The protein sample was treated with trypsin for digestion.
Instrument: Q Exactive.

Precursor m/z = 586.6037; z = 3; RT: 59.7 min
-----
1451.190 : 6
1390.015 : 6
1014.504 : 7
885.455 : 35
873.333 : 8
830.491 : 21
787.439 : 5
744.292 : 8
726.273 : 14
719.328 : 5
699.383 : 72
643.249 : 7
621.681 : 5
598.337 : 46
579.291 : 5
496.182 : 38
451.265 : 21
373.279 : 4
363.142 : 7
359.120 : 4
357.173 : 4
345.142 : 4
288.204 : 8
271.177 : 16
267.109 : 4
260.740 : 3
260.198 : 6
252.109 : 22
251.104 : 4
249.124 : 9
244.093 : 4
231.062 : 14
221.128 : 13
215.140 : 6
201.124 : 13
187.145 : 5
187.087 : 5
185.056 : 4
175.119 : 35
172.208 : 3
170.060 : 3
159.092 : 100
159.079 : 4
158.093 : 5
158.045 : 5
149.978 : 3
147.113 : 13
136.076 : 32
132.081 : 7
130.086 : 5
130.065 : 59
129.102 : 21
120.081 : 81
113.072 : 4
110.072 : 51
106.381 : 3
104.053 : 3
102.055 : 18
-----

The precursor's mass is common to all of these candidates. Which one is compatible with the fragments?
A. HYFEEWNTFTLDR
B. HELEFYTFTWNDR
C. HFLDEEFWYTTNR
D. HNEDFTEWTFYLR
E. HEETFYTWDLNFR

Best fit: D

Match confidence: 0.99
Ion assignments:
102.06: imm(E)
110.07: imm(H)
120.08: imm(F)
136.08: imm(Y)
158.09: y1-NH3
159.09: imm(W)
175.12: y1
221.13: internal FT-CO
244.09: internal NE
249.12: internal FT
252.11: b2
271.18: y2-NH3
288.20: y2
359.12: internal NED
363.14: b3-H2O
451.27: y3
496.18: b4
598.34: y4
643.25: b5
699.38: y5
726.27: b6-H2O
744.29: b6
873.33: b7
885.46: y6
1014.50: y7